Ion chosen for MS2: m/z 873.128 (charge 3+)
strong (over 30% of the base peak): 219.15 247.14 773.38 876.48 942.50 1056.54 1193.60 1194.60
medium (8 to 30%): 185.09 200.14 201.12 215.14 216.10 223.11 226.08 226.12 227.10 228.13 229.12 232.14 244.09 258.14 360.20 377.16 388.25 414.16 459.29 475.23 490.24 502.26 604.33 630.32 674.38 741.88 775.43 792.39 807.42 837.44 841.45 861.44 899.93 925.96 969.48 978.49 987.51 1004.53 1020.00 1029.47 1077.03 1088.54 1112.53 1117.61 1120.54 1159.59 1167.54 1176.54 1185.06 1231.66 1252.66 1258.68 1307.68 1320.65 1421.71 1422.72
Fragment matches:
388.25	y3
459.29	y4
674.38	y6
775.43	y7
876.48	y8
1004.53	y9
1117.61	y10
1231.66	y11
1194.60	y22++
1088.54	b10
1159.59	b11
807.42	b15++
258.14	y2-NH3
987.51	y9-NH3
741.88	b14-H2O++
Match: TKEEVASTLEAVQNIQTTSQALQK
Probability correct: 99%
Runners-up: none close
Modifications: none | Matched intensity: 22% | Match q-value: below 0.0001 | Protein: F-BAR domain only protein 2 (FCHO2, A0A671W295) | Protein positions: 115-138 | Organism: Sparus aurata | Observed mass: 2616.362 Da | Order not fixed by the main ion series: T1-K2, E3-E10, V12-Q13, S19-Q20, L22-K24
Likely also present: FVESNTSEWLDIHNPATNEVVGR (3+), giving y2 232.14, b2 247.14, y9 942.50, y10 1056.54, y11 1193.60, y13 1421.71

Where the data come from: The sample was taken from Sparus aurata. Conditions of this sample: material: skin mucus; treatment: hypoxia. The digestion used trypsin. Data were collected on Q Exactive.